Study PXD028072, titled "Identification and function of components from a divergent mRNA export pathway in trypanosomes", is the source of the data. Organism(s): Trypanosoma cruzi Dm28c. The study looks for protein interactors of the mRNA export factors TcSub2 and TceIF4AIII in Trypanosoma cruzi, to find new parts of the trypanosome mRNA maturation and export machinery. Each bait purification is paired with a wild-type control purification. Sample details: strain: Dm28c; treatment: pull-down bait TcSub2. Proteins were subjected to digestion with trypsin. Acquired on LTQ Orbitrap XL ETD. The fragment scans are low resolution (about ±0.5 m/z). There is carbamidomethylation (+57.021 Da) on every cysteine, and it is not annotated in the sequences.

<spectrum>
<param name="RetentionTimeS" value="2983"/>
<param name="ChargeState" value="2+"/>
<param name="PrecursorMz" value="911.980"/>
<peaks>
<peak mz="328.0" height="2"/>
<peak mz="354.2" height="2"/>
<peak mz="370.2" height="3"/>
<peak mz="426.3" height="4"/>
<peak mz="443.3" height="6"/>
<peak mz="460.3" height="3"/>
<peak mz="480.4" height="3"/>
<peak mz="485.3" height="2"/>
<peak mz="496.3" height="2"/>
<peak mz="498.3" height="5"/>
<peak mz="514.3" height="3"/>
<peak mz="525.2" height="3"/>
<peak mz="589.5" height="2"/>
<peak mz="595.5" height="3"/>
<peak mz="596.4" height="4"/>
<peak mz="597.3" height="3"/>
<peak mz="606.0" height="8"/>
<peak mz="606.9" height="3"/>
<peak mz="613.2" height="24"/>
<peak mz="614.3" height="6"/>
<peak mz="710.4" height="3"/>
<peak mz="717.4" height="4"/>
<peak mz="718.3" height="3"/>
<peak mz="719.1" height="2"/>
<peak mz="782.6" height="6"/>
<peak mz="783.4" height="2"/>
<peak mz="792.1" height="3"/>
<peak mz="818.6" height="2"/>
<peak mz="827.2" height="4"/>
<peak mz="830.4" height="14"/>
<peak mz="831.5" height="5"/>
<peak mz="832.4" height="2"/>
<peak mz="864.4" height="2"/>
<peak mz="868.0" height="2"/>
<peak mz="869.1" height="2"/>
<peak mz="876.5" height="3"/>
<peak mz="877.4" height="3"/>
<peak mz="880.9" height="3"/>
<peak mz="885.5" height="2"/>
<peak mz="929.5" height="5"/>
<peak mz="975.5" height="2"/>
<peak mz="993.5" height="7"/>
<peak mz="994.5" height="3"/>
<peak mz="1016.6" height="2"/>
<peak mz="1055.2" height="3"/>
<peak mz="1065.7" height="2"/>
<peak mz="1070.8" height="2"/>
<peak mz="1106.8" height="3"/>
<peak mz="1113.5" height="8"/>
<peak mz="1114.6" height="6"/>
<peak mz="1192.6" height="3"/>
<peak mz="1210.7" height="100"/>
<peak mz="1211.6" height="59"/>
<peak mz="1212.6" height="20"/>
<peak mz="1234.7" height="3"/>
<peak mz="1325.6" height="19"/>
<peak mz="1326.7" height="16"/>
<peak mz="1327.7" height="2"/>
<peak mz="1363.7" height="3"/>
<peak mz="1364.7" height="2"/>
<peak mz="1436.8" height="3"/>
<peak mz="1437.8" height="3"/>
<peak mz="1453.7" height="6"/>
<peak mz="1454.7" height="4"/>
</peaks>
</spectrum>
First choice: VAAQQDPPSVLQEELAK
Confidence in the match: 0.99
Modifications: none
Theoretical neutral mass: 1821.9472 Da
Bond coverage: 10 of 16
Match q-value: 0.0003
Precursor neutral mass: 1821.945 Da
What each peak is: y11+ = 1210.7, y11+ 13C = 1211.6, b6+ = 613.2, y12+ = 1325.6, y12+ 13C = 1326.7, y7+ = 830.4, y10+ = 1113.5, y11++ = 606.0, b10+ = 993.5, y13+ = 1453.7, y4-NH3+ = 443.3, b6+ 13C = 614.3, y10+ 13C = 1114.6, y8+ = 929.5, y7+ 13C = 831.5, b5+ = 498.3, y13+ 13C = 1454.7, y6+ = 717.4, b6-NH3+ = 596.4, b10+ 13C = 994.5, y4+ = 460.3, b4+ = 370.2, b9-NH3+ = 877.4, b12+ = 1234.7, b9-H2O+ = 876.5, y11-H2O+ = 1192.6, b7+ = 710.4, b13+ = 1363.7, y9+ = 1016.6, b10-H2O+ = 975.5, b13+ 13C = 1364.7